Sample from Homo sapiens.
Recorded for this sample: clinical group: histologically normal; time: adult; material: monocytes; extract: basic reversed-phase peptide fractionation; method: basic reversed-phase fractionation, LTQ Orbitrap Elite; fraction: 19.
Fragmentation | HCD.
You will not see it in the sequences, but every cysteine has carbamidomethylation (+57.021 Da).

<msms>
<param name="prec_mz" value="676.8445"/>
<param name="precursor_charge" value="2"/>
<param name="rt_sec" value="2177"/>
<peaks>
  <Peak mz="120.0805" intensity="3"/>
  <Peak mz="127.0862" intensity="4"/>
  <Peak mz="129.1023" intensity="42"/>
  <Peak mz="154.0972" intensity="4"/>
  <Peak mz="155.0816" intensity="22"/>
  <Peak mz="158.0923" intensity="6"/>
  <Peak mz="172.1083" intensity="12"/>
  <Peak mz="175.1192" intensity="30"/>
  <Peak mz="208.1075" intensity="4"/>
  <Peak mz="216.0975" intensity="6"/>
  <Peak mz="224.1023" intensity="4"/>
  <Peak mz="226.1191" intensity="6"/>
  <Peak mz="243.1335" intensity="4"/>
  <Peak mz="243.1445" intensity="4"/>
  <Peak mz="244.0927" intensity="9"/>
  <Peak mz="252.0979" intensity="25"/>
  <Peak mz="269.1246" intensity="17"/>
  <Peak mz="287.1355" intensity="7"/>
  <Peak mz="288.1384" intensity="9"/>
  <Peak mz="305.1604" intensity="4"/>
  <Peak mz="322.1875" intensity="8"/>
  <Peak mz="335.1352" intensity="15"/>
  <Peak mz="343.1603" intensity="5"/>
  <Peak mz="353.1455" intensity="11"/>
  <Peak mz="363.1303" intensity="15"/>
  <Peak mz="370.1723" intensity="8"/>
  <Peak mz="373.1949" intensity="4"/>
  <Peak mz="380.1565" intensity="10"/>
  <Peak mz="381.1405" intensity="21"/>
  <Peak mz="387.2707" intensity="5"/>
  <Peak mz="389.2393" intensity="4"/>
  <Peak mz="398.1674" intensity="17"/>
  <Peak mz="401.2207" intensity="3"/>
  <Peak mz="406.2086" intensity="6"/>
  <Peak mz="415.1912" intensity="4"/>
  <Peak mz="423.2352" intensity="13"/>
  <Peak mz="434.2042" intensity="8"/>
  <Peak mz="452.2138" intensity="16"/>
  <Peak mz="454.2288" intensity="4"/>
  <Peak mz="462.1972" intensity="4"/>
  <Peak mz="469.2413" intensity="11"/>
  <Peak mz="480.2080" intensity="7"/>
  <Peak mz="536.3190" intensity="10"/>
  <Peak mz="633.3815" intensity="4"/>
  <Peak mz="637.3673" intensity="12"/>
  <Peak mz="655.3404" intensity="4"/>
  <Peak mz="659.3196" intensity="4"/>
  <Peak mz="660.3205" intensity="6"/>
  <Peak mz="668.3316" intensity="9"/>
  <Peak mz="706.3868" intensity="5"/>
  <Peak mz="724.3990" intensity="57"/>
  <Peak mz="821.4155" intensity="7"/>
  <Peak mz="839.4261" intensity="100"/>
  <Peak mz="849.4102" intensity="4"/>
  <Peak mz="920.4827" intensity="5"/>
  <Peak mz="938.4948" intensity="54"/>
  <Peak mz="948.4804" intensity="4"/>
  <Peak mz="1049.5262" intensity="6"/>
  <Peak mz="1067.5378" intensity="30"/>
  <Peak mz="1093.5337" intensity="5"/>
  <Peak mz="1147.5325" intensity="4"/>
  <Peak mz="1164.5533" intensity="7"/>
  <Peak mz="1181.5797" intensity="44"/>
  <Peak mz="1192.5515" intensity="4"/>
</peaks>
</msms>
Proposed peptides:
#1 [+43.0058]-KNEVDSTLTFR [0.99]
Elemental formula: C57H93N17O21; Measured neutral mass: 1351.674 Da; Residues the ladder does not order: none
Peak labels: 175.1192 is y1 +R; 322.1875 is y2 +F; 423.2352 is y3 +T; 536.3190 is y4 +L; 637.3673 is y5 +T; 724.3990 is y6 +S; 839.4261 is y7 +D; 938.4948 is y8 +V; 1067.5378 is y9 +E; 1181.5797 is y10 +N; 172.1083 is b1 +[+43.0058]-K; 415.1912 is b3 +NE; 158.0923 is y1-NH3; 305.1604 is y2-NH3; 406.2086 is y3-NH3; 706.3868 is y6-H2O; 821.4155 is y7-H2O; 920.4827 is y8-H2O; 1049.5262 is y9-H2O; 1164.5533 is y10-NH3; 269.1246 is b2-NH3; 398.1674 is b3-NH3; 668.3316 is prec-NH3(2+); 216.0975 is internal-NE-CO; 244.0927 is internal-NE; 343.1603 is internal-NEV; 120.0805 is imm. F